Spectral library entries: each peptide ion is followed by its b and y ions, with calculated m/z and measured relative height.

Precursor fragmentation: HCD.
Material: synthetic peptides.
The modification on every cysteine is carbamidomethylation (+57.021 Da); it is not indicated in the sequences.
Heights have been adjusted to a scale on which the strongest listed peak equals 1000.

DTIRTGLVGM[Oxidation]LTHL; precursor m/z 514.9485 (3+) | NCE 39
132.102 [130] = y1
217.082 [100] = b2
242.150 [20] = y4++
269.161 [930] = y2
315.668 [30] = y5++
322.672 [40] = b6++
330.166 [20] = b3
344.178 [20] = y6++
370.208 [380] = y3
379.214 [20] = b7++
483.293 [210] = y4
486.267 [90] = b4
587.315 [40] = b5
607.340 [40] = y11++
630.328 [80] = y5
644.336 [650] = b6
663.882 [40] = y12++
687.349 [440] = y6
757.420 [1000] = b7
786.418 [70] = y7
856.489 [70] = b8
913.510 [80] = b9

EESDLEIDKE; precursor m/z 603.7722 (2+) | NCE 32
148.060 [192] = y1
259.092 [372] = b2
276.155 [769] = y2
373.700 [64] = y6++
391.182 [1000] = y3
461.151 [64] = b4
504.266 [910] = y4
574.235 [51] = b5
633.309 [923] = y5
746.393 [487] = y6
861.420 [308] = y7
948.452 [833] = y8
1059.484 [51] = b9

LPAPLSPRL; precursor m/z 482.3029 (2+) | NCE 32
132.102 [20] = y1
211.144 [320] = b2
282.181 [110] = b3
341.716 [820] = y6++
377.235 [60] = y7++
379.234 [10] = b4
385.256 [50] = y3
425.761 [180] = y8++
472.288 [220] = y4
585.372 [160] = y5
682.425 [1000] = y6
753.462 [470] = y7
850.515 [160] = y8

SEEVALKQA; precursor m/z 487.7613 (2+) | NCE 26
217.082 [1000] = b2
218.114 [180] = y2
265.668 [20] = y5++
315.203 [10] = y6++
346.124 [700] = b3
346.208 [400] = y3
379.724 [20] = y7++
443.237 [40] = b8++
444.245 [10] = y8++
445.193 [170] = b4
459.293 [260] = y4
516.230 [160] = b5
530.330 [660] = y5
629.314 [100] = b6
629.398 [380] = y6
757.409 [40] = b7
758.441 [640] = y7
885.468 [50] = b8
887.483 [10] = y8

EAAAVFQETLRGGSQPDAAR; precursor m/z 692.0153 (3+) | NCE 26
201.087 [60] = b2
272.124 [70] = b3
317.193 [30] = y3
343.161 [80] = b4
442.230 [50] = b5
507.757 [30] = y10++
529.273 [50] = y5
564.299 [20] = y11++
614.823 [60] = y12++
679.345 [130] = y13++
743.374 [250] = y14++
816.908 [1000] = y15++
858.406 [40] = y9
866.442 [420] = y16++
901.961 [210] = y17++
937.479 [210] = y18++

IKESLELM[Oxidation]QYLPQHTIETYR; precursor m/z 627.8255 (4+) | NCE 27
242.186 [77] = b2
382.196 [77] = y9+++
407.239 [38] = b7++
458.261 [38] = b4
460.235 [77] = y7++
480.757 [77] = b8++
544.786 [38] = b9++
565.943 [154] = y13+++
568.273 [77] = y4
571.345 [77] = b5
572.791 [1000] = y9++
603.638 [77] = y14+++
629.333 [461] = y10++
681.357 [77] = y5
700.388 [192] = b6
710.865 [308] = y11++
774.894 [308] = y12++
782.404 [77] = y6
813.472 [192] = b7
848.412 [154] = y13++
919.463 [77] = y7
960.507 [77] = b8
1144.575 [115] = y9

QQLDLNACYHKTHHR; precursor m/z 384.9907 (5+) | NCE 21
156.593 [22] = y2++
175.119 [130] = y1
225.122 [43] = y3++
257.124 [141] = b2
275.646 [22] = y4++
312.178 [87] = y2
326.839 [76] = y7+++
339.693 [65] = y5++
370.208 [217] = b3
380.182 [196] = y8+++
403.861 [1000] = y9+++
408.223 [207] = y6++
441.876 [750] = y10+++
449.237 [87] = y3
485.235 [554] = b4
489.754 [370] = y7++
517.913 [22] = y12+++
550.284 [98] = y4
569.770 [391] = y8++
598.320 [152] = b5
605.288 [217] = y9++
662.310 [98] = y10++
678.379 [65] = y5
815.438 [11] = y6